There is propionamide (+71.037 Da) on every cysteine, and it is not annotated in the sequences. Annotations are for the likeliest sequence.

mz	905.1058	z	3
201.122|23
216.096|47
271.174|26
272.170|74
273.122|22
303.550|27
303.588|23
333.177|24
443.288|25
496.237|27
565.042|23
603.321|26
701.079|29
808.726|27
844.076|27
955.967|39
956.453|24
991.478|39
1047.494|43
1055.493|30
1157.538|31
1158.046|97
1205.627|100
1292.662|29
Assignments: 333.177 y3+, 496.237 y4+, 1205.627 y10+, 603.321 y10++, 1292.662 y11+, 955.967 y16++, 991.478 y17++, 1055.493 y18++, 1157.538 y20++
Possible peptides: {"ALSQGFQASW[+31.9898]NQASPEIKELYGEK": "less likely"}

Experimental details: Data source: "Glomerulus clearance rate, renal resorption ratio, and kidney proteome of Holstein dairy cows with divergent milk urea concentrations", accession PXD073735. The sample derives from Bos taurus. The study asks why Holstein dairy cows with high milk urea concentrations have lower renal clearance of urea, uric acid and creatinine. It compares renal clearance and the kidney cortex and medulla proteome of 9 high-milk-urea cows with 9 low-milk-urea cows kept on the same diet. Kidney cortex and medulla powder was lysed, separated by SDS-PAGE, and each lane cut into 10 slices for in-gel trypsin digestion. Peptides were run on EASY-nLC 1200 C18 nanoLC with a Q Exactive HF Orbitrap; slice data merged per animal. The sample: strain: German Holstein; material: kidney cortex and medulla; medium: total mixed ration, 15% crude protein. The digesting enzyme was trypsin. Run on Q Exactive HF.